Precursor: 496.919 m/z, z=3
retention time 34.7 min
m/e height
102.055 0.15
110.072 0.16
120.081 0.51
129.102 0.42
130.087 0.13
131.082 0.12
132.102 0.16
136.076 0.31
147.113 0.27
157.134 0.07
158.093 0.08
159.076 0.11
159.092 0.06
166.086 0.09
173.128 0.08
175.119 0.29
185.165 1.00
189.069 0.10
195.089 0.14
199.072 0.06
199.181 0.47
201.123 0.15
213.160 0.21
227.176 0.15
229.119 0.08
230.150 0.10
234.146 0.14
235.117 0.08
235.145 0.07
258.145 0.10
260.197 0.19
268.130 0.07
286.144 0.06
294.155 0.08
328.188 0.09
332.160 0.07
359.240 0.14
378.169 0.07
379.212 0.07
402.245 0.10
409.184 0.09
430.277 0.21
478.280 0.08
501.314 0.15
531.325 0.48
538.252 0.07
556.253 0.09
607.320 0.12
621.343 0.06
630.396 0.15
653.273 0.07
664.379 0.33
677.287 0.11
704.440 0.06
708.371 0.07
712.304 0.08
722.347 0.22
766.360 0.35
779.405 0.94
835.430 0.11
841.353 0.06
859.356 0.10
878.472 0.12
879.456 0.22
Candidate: GHVDFSSEVTAALR (99%)
Mods: none
Theoretical neutral mass: 1487.7369 Da
Explained intensity: 25%
Bonds covered: 9 of 13
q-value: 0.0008
Species: Saccharomyces cerevisiae
Termini: one end was not made by the enzyme
Peaks accounted for:
m/z 120.081: imm F
m/z 531.325: y_5
m/z 175.119: y_1
m/z 430.277: y_4
m/z 110.072: imm H
m/z 102.055: imm E
m/z 630.396: y_6
m/z 195.089: b_2
m/z 359.240: y_3
m/z 859.356: b_8
m/z 556.253: b_5
m/z 409.184: b_4
m/z 294.155: b_3
m/z 158.093: y_1-NH3
m/z 712.304: b_7-H2O
m/z 841.353: b_8-H2O

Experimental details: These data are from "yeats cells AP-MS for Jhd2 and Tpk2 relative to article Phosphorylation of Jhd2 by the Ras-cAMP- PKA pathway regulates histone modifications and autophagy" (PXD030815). Taxonomy: Saccharomyces cerevisiae. Recorded for this sample: material: affinity-purified protein complexes from cell lysate; medium: YPD rich medium; time: grown to OD600 1.0; extract: anti-FLAG or IgG bead affinity purification, on-bead trypsin digest. Peptides were generated by digestion with trypsin. The fragmentation method was HCD, and the measurements were made on Q Exactive HF.